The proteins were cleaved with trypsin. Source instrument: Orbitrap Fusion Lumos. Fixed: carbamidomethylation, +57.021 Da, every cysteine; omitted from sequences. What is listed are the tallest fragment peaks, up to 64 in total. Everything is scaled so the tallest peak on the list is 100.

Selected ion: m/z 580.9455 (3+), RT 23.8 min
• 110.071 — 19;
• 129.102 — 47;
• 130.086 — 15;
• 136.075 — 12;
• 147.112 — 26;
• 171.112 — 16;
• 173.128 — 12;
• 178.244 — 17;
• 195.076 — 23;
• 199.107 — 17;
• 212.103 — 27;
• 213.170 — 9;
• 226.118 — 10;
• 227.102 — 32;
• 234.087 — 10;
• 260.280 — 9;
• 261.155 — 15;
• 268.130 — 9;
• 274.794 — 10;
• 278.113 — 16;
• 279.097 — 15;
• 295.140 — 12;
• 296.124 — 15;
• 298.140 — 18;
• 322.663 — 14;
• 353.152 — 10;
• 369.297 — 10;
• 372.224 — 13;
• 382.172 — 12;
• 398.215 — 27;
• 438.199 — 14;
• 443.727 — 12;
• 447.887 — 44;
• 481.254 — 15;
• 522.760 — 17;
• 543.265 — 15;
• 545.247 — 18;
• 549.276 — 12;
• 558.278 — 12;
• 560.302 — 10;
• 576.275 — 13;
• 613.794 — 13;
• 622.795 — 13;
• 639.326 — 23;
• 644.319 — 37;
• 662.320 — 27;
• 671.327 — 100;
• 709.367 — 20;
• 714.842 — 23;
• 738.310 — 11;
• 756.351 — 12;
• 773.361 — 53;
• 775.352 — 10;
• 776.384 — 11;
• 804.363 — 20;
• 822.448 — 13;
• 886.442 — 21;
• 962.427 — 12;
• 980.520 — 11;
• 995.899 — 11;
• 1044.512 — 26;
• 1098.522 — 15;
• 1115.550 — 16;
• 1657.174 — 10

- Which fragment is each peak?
  110.071 immonium H, 129.102 y1-H2O, 130.086 y1-NH3, 147.112 y1, 171.112 internal-PT-CO, 195.076 b2-NH3, 199.107 internal-PT, 212.103 b2, 227.102 internal-PE, 261.155 y2, 295.140 b3-H2O, 296.124 b3-NH3, 298.140 internal-PEA, 322.663 y5 2+, 382.172 b4-H2O, 398.215 y3, 443.727 y7 2+, 481.254 y4-CH4SO, 522.760 y9 2+, 545.247 y4, 549.276 y10-H2O 2+, 558.278 y10 2+, 613.794 y11-H2O 2+, 622.795 y11 2+, 639.326 y12-CH4SO 2+, 644.319 y5, 662.320 y12-H2O 2+, 671.327 y12 2+, 709.367 y6-CH4SO, 714.842 y13 2+, 773.361 y6, 822.448 y7-CH4SO, 886.442 y7, 980.520 y9-CH4SO, 1044.512 y9, 1098.522 y10-NH3, 1115.550 y10

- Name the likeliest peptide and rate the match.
  * NPTSPEAGTLEVM(ox)HNK (prob. 0.99)

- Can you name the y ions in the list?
  y1, y2, y3, y4, y5, y6, y7, y9, y10, y11, y12 and y13.

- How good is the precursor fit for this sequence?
  Error in ppm: -0.1 (calculated m/z 580.9456).

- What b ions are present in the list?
  b2.